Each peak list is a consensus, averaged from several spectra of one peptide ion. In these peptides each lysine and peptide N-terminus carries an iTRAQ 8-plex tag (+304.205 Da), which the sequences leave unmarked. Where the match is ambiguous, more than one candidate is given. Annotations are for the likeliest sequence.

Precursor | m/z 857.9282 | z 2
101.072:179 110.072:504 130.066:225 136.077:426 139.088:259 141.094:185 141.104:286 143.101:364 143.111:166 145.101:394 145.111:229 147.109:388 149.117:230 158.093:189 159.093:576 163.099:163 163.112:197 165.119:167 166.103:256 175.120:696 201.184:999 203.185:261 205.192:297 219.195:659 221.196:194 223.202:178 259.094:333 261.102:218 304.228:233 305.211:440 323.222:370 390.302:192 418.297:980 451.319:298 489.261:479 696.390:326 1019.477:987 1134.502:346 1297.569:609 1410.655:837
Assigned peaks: 175.120: y_1 +R; 489.261: y_4 +WGA; 1019.477: y_9; 1134.502: y_10 +D; 1297.569: y_11 +Y; 418.297: b_1 +L; 696.390: b_3 +YD; 158.093: y_1-NH3; 390.302: a_1; 136.077: immonium Y; 159.093: immonium W; 305.211: whole tag
Hits:
1. LYDGAWSEWGAR [fairly confident]
Mods: only the fixed ones | Chemical formula: C72[13C]7H111N20[15N]O22 | Theoretical neutral mass: 1713.8418 Da | Explained intensity: 41% | Cleavages seen: 5 of 11 | Source protein: 3-mercaptopyruvate sulfurtransferase (sseA, P31142) | Location: 261-272 | Organism: Escherichia coli

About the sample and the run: The sample comes from Escherichia coli. Tandem mass spectra were obtained by HCD.